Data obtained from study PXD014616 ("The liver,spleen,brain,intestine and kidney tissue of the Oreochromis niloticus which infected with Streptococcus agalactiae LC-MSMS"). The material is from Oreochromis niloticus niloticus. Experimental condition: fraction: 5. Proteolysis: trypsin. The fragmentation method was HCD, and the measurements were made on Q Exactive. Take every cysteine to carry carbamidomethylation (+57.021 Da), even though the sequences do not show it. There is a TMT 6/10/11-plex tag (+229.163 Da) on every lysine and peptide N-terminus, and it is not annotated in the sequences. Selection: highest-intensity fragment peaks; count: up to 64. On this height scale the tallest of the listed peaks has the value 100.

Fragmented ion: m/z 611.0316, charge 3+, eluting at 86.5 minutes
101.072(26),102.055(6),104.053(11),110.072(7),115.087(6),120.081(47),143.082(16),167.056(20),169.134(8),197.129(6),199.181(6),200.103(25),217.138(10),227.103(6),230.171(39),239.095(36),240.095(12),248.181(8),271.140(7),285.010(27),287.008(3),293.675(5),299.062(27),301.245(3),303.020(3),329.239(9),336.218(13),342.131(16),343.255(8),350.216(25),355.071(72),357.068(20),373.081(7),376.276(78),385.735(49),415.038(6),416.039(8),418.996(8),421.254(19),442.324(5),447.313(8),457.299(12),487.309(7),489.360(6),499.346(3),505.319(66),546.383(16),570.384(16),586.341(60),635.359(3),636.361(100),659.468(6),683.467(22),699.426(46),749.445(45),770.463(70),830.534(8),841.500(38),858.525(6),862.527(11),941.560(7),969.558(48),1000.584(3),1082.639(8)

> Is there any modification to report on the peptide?
None.

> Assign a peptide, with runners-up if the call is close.
1. VQEIAAQLLMEK | 99%

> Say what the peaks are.
376.276 y1
505.319 y2
636.361 y3
749.445 y4
862.527 y5
329.239 b1
457.299 b2
586.341 b3
699.426 b4
770.463 b5
841.500 b6
969.558 b7
1082.639 b8
487.309 y2-H2O
301.245 a1
941.560 a7
115.087 internal AA-CO
143.082 internal AA
200.103 internal AQ
271.140 internal AAQ
101.072 imm Q
102.055 imm E
104.053 imm M
230.171 intact tag

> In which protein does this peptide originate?
Uncharacterized protein (LOC100534459, I3JKA2), residues 515 to 526.